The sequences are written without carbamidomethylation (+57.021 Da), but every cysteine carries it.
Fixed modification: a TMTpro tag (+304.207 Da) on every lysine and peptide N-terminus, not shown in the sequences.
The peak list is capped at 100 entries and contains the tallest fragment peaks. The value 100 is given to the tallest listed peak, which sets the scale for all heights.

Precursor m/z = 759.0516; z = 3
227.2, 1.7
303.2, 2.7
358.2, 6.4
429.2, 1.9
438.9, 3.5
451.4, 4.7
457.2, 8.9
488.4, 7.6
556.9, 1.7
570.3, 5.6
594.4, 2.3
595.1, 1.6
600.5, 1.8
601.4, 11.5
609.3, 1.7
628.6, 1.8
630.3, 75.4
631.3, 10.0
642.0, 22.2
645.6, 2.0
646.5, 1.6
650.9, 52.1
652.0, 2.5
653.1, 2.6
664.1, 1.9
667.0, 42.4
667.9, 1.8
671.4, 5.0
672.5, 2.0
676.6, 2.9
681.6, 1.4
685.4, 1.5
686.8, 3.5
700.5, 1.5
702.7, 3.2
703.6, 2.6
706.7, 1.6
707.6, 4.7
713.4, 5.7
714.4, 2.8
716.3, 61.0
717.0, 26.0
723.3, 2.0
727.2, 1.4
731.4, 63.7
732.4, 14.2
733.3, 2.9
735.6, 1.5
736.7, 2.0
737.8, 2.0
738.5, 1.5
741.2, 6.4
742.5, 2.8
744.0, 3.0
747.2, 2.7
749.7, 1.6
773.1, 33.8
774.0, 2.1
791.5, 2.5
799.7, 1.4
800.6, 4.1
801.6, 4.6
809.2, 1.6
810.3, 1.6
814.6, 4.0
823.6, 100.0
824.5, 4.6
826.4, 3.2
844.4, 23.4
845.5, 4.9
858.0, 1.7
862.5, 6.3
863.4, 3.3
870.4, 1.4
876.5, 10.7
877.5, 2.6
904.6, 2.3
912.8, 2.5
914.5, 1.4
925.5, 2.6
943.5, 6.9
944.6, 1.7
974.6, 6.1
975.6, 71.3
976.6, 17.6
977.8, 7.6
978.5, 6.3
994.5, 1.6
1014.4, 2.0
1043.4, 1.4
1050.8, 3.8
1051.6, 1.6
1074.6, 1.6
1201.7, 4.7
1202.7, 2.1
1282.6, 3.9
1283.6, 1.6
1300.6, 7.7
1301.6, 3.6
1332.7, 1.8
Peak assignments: 303.2 is y2 | 630.3 is y5 | 731.4 is y6 | 844.4 is y7 | 943.5 is y8 | 1300.6 is y11 | 650.9 is y11^2 | 876.5 is b5 | 975.6 is b6 | 1201.7 is b8 | 601.4 is b8^2 | 1332.7 is b9 | 667.0 is b9^2 | 716.3 is b10^2 | 773.1 is b11^2 | 823.6 is b12^2 | 826.4 is y7-18 | 925.5 is y8-18 | 1282.6 is y11-18 | 642.0 is y11-18^2 | 631.3 is y5+i | 732.4 is y6+i | 845.5 is y7+i | 877.5 is b5+i | 944.6 is y8+i | 976.6 is b6+i | 1202.7 is b8+i | 1283.6 is y11-18+i | 1301.6 is y11+i
Best match: FFGGYVPEMVLTPDDQR 99%
Molecular formula: C98[13C]7H156N22[15N]2O30S
Matched intensity: 74%
Organism: Homo sapiens

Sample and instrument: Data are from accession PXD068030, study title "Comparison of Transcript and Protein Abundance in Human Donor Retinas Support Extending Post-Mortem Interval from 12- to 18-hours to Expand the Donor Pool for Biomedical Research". The sample material stems from Homo sapiens. Digestion: trypsin. Fragmentation was carried out by CID, with Orbitrap Eclipse as the instrument. Fragment tolerance: 0.5 m/z.